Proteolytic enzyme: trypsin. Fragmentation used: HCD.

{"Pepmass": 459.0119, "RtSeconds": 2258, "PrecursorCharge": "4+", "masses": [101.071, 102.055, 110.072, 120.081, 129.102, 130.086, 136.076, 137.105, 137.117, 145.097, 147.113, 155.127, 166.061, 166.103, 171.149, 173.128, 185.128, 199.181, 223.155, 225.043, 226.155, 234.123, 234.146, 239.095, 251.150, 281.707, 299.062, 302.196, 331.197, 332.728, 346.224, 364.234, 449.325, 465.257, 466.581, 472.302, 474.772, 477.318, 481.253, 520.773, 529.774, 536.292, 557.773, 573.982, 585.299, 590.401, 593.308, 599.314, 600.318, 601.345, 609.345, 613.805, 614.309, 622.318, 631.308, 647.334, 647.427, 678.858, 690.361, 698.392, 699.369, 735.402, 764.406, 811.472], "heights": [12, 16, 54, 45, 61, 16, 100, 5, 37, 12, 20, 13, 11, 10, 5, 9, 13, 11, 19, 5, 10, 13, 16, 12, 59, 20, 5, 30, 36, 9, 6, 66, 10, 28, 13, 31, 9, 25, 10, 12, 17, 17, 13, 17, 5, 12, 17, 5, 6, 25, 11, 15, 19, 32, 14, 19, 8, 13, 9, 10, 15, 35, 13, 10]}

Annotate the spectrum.
y1 = 147.113; y2 = 234.146; y3 = 331.197; y3 2+ = 166.103; y6 = 647.334; y9 2+ = 465.257; y10 2+ = 529.774; y12 2+ = 622.318; y13 2+ = 678.858; y14 2+ = 735.402; y15 3+ = 536.292; y16 3+ = 573.982; b3 = 364.234; b4 = 477.318; b5 = 590.401; b6 = 647.427; y1-H2O = 129.102; y1-NH3 = 130.086; y10-H2O 2+ = 520.773; y11-NH3 2+ = 585.299; y12-NH3 2+ = 613.805; b3-H2O = 346.224; a2 = 199.181; a4 = 449.325; imm. Q = 101.071; imm. E = 102.055; imm. H = 110.072; y12-NH3 2+ M+1 = 614.309

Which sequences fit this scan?
ILHLLGQEGPKTTNPSK, 99%

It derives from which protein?
Coatomer subunit gamma-1 (COPG1, Q9Y678), residues 455 to 471.

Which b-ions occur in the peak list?
b3, b4, b5 and b6.

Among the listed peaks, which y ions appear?
y1, y2, y3, y6, y9, y10, y12, y13, y14, y15 and y16.

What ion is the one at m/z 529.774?
The ion at m/z 529.774 is y10 2+, corresponding to the last 10 residues (EGPKTTNPSK), charge 2+.